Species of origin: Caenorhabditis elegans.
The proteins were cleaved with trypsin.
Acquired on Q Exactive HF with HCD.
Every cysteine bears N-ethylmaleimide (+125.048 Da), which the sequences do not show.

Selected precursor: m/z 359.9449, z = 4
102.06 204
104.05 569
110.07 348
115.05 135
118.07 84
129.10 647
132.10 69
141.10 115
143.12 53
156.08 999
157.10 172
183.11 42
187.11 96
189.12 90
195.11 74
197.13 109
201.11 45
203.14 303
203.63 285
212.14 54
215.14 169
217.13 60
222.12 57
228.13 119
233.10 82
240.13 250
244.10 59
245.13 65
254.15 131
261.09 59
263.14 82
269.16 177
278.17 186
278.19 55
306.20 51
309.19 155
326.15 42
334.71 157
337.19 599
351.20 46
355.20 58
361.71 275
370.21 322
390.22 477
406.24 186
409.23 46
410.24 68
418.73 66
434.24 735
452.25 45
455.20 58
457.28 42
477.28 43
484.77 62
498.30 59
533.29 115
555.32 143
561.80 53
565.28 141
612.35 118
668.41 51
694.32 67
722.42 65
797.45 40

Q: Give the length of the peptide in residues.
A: It has 11 residues.

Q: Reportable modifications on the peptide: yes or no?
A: Yes, this peptide has a diglycine remnant of ubiquitin on K8.

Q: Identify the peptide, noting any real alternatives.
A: {"EKPPMELK(gg)TLH": "98%"}

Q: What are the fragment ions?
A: y1 at 156.08; y2 at 269.16; y3 at 370.21; y4 at 612.35; b3 at 355.20; b4 at 452.25; y6-H2O++ at 418.73; b2-H2O at 240.13; b3-H2O at 337.19; b4-H2O at 434.24; b5-H2O at 565.28; b6-H2O at 694.32; a1 at 102.06; PP internal at 195.11; TL-H2O internal at 197.13; TL internal at 215.14; ME-CO internal at 233.10; ME internal at 261.09; PPM internal at 326.15; PPME internal at 455.20; LK(gg)T internal at 457.28; immonium M at 104.05; immonium H at 110.07

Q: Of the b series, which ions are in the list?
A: b3 and b4.